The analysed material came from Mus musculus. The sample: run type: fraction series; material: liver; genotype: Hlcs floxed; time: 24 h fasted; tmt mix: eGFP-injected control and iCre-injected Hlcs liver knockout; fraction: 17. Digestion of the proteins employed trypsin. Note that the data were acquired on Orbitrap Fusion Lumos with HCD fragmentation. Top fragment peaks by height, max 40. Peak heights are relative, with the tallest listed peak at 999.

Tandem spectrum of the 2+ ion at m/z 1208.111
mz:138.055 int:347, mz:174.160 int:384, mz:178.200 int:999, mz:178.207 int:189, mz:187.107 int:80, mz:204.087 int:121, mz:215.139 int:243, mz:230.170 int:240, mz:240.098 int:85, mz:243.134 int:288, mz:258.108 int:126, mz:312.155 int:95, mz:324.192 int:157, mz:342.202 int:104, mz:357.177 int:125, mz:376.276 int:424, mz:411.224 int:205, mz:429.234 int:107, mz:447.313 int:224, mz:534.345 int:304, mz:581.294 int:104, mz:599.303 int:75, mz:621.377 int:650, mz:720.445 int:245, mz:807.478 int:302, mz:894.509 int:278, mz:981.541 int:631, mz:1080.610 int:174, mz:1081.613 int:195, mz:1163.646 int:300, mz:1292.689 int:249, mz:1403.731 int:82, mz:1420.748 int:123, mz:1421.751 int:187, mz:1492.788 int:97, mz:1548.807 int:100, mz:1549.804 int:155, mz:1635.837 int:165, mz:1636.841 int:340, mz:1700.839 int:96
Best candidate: ELVSSTVSGAQEM[Oxidation]VSSSVSSAK[TMT6plex] - secure
Formula: C96[13C]4H172N25[15N]O40S
Calculated monoisotopic mass: 2414.2049 Da
Share of listed intensity explained: 68%
Bonds covered: 12 of 21
Organism: Mus musculus
Neutral mass: 2414.207 Da
Order taken from the database: E1-L2, S5-M13
Peak assignments:
int(VS)	187.107
a(2)	215.139
cleaved tag	230.170
int(QE-18)	240.098
b(2)	243.134
int(QE)	258.108
b(3)-18	324.192
b(3)	342.202
y(1)	376.276
b(4)-18	411.224
b(4)	429.234
y(2)	447.313
y(3)	534.345
b(6)-18	599.303
y(4)	621.377
y(5)	720.445
y(6)	807.478
y(7)	894.509
y(8)	981.541
y(9)	1080.610
y(9) iso1	1081.613
y(10)-64	1163.646
y(11)-64	1292.689
y(12)-64	1420.748
y(12)-64 iso1	1421.751
y(14)-64	1548.807
y(14)-64 iso1	1549.804
y(15)-64	1635.837